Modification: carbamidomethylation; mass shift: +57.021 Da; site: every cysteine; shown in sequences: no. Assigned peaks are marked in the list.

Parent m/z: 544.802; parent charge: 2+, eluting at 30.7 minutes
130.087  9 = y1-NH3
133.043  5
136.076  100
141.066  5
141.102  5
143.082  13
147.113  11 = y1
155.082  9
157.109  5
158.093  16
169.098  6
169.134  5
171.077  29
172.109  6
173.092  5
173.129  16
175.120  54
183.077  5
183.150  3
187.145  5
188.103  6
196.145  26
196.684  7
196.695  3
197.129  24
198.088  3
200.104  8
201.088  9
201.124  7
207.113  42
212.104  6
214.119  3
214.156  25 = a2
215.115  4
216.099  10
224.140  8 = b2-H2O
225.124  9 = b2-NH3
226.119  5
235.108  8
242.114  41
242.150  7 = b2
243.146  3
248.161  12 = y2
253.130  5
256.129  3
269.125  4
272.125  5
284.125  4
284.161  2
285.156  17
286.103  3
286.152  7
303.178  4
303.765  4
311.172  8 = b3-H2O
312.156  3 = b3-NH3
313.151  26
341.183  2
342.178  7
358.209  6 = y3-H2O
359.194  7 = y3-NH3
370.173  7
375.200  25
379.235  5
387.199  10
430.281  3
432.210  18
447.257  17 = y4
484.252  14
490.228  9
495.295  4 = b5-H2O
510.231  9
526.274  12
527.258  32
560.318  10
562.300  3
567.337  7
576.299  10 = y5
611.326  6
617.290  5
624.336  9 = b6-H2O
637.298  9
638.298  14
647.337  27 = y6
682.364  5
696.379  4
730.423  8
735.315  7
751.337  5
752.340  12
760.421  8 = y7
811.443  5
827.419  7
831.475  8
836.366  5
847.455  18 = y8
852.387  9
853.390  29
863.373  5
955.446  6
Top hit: QLSLAEAQTK
Estimated confidence: secure, 99%
PTMs: none
Calculated monoisotopic mass: 1087.5873 Da
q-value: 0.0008
Source protein: Ribosome-binding protein 1 (RRBP1, F7D6P8)
Position in protein: 1076-1085
Taxon: Equus caballus
Observed mass: 1087.589 Da

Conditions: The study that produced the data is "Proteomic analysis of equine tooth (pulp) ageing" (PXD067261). The sample is from Equus caballus. Sample conditions: material: dental pulp of cheek tooth; extract: guanidine hydrochloride extract. The digest was prepared with trypsin. The spectra were recorded on Q Exactive HF.